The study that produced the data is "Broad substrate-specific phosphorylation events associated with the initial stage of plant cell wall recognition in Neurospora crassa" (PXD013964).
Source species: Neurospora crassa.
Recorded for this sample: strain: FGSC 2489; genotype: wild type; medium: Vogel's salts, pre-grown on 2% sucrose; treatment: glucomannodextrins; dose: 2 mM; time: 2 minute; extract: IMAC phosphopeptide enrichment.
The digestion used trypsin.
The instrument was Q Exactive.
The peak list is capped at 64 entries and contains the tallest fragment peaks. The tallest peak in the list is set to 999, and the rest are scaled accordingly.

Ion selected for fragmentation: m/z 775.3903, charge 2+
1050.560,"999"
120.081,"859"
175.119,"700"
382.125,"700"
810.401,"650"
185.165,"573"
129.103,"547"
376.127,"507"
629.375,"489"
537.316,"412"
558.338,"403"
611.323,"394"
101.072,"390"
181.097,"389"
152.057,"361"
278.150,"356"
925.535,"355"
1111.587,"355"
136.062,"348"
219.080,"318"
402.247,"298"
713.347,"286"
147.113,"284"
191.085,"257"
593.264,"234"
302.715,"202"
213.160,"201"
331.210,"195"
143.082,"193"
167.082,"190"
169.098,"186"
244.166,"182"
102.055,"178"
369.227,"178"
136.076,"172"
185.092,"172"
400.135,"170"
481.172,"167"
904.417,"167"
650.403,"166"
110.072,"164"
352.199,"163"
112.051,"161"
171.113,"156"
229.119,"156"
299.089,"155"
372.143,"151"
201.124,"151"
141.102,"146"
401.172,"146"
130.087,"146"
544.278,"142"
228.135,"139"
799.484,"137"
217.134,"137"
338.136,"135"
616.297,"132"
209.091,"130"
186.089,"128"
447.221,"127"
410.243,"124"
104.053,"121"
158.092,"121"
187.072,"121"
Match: LVQGEGS(+79.97)GLAGVAGVR (99%)
Mods: phosphorylation on S7
Elemental formula: C62H109N20O24P
Monoisotopic mass: 1548.7661 Da
Precursor error: -0.0 ppm
Matched intensity: 29%
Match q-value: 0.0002
From protein: tRNA-splicing endonuclease (NCU02036, Q1K916)
Protein positions: 1013-1028
Protein's organism: Neurospora crassa
Observed mass: 1548.766 Da
Annotated peaks:
1050.560,"999" "b12-H3PO4"
120.081,"859" "none"
175.119,"700" "y1"
382.125,"700" "none"
810.401,"650" "none"
185.165,"573" "a2"
129.103,"547" "none"
376.127,"507" "none"
629.375,"489" "y7"
537.316,"412" "none"
558.338,"403" "y6"
611.323,"394" "none"
101.072,"390" "Imm-Q"
181.097,"389" "none"
152.057,"361" "none"
278.150,"356" "none"
925.535,"355" "none"
1111.587,"355" "y13-H3PO4"
136.062,"348" "none"
219.080,"318" "none"
402.247,"298" "y4"
713.347,"286" "none"
147.113,"284" "none"
191.085,"257" "none"
593.264,"234" "none"
302.715,"202" "none"
213.160,"201" "b2"
331.210,"195" "y3"
143.082,"193" "none"
167.082,"190" "none"
169.098,"186" "none"
244.166,"182" "none"
102.055,"178" "Imm-E"
369.227,"178" "none"
136.076,"172" "none"
185.092,"172" "none"
400.135,"170" "none"
481.172,"167" "none"
904.417,"167" "none"
650.403,"166" "none"
110.072,"164" "none"
352.199,"163" "none"
112.051,"161" "none"
171.113,"156" "none"
229.119,"156" "none"
299.089,"155" "none"
372.143,"151" "none"
201.124,"151" "none"
141.102,"146" "none"
401.172,"146" "none"
130.087,"146" "none"
544.278,"142" "none"
228.135,"139" "internal AGV"
799.484,"137" "y9"
217.134,"137" "none"
338.136,"135" "none"
616.297,"132" "none"
209.091,"130" "none"
186.089,"128" "none"
447.221,"127" "none"
410.243,"124" "none"
104.053,"121" "none"
158.092,"121" "y1-NH3"
187.072,"121" "none"